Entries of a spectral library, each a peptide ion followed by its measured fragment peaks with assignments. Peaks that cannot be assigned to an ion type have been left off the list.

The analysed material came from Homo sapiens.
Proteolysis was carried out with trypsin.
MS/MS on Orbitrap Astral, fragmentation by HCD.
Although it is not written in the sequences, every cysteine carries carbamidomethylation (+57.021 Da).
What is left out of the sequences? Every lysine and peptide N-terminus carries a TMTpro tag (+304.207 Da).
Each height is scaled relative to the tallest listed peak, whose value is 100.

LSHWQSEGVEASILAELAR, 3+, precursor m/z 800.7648
110.071 56 "Imm-H"; 159.091 100 "Imm-W"; 175.120 31 "y(1)+"; 246.157 58 "y(2)+"; 274.101 19 "int. SEG"; 305.213 30 "whole tag"; 321.696 28 "b(3)++"; 357.177 29 "int. GVEA"
359.240 30 "y(3)+"; 414.735 47 "b(4)++"; 418.295 20 "b(1)+"; 478.765 26 "b(5)++"; 505.326 62 "b(2)+"; 542.296 34 "y(5)-NH3+"; 655.840 38 "b(9)-H2O++"; 785.489 37 "y(7)+"
943.555 53 "y(9)+"; 1072.599 70 "y(10)+"; 1357.718 26 "y(13)+"; 1444.759 62 "y(14)+"; 1758.903 25 "y(16)+"
Estimated probability: 0.99

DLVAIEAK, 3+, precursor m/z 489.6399
215.139 5 "int. IE-CO"; 243.134 8 "int. IE"; 305.215 12 "whole tag"; 418.264 2 "y(5)++"; 420.242 32 "b(1)+"; 451.321 53 "y(1)+"; 522.354 61 "y(2)+"; 533.325 41 "b(2)+"
604.398 3 "a(3)+"; 632.393 62 "b(3)+"; 651.400 26 "y(3)+"; 703.431 100 "b(4)+"; 764.485 3 "y(4)+"; 816.520 16 "b(5)+"; 945.550 2 "b(6)+"
Estimated probability: 0.99

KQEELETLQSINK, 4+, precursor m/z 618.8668
305.215 23 "whole tag"; 369.262 17 "b(1)++"; 451.319 53 "y(1)+"; 497.812 13 "b(3)++"; 562.331 43 "b(4)++"; 565.362 100 "y(2)+"; 678.450 13 "y(3)+"; 683.394 96 "b(6)++"
724.915 45 "b(7)-H2O++"; 733.918 83 "b(7)++"; 765.479 25 "y(4)+"; 781.451 14 "b(8)-H2O++"; 790.459 33 "b(8)++"; 854.496 14 "b(9)++"; 889.001 12 "b(10)-H2O++"
Estimated probability: 0.99

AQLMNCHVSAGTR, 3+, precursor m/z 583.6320
110.071 100 "Imm-H"; 175.119 43 "y(1)+"; 276.168 14 "y(2)+"; 305.214 13 "whole tag"; 376.250 30 "b(1)+"; 491.257 58 "y(5)+"; 504.311 70 "b(2)+"; 590.324 61 "y(6)+"
617.394 71 "b(3)+"; 727.383 47 "y(7)+"; 748.439 18 "b(4)+"; 887.414 17 "y(8)+"; 1001.461 18 "y(9)+"; 1022.509 45 "b(6)+"; 1245.581 17 "y(11)+"
Estimated probability: 0.99

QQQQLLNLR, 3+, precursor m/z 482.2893
175.119 20 "y(1)+"; 288.202 28 "y(2)+"; 305.215 40 "whole tag"; 341.216 16 "int. LLN"; 402.246 22 "y(3)+"; 405.279 18 "a(1)+"; 433.272 74 "b(1)+"; 498.307 9 "y(4)-NH3+"
515.327 100 "y(4)+"; 561.328 31 "b(2)+"; 628.415 53 "y(5)+"; 672.361 14 "b(3)-NH3+"; 739.446 13 "y(6)-NH3+"; 756.470 23 "y(6)+"; 884.529 10 "y(7)+"
Estimated probability: 0.99